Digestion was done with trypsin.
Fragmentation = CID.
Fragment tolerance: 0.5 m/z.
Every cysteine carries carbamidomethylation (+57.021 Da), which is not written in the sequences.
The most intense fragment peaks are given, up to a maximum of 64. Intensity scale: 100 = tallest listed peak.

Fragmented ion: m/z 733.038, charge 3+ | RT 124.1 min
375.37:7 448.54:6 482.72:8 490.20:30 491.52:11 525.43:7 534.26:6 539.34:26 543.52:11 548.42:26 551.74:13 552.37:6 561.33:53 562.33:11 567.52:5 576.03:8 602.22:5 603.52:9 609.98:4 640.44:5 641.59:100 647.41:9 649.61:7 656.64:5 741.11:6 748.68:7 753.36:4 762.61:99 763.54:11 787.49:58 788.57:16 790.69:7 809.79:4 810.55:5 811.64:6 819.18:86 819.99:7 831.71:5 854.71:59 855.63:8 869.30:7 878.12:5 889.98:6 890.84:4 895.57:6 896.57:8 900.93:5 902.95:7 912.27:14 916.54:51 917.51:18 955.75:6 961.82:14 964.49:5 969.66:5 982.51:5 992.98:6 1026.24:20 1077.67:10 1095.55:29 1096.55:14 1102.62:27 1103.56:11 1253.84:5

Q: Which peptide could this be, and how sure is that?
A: FLHGHSTDSLWEILADVEK
Match confidence: confident

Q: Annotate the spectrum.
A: 375.37 -> y3, 490.20 -> y4, 561.33 -> y5, 787.49 -> y7, 916.54 -> y8, 1102.62 -> y9, 551.74 -> y9++, 895.57 -> b8, 982.51 -> b9, 1095.55 -> b10, 548.42 -> b10++, 762.61 -> b13++, 819.18 -> b14++, 854.71 -> b15++, 912.27 -> b16++, 961.82 -> b17++, 1026.24 -> b18++, 964.49 -> b9-H2O, 539.34 -> b10-H2O++, 641.59 -> b11++ or b17+++, 562.33 -> y5 13C, 788.57 -> y7 13C, 917.51 -> y8 13C, 1096.55 -> b10 13C, 1103.56 -> y9 13C

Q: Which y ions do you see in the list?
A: y3, y4, y5, y7, y8 and y9.

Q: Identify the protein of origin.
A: Uncharacterized protein (Bd2672, Q6MJU6, Bdellovibrio bacteriovorus), residues 55 to 73.

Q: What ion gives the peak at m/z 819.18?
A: mz=819.18; ion=b14++; description=the first 14 residues (FLHGHSTDSLWEIL), charge 2+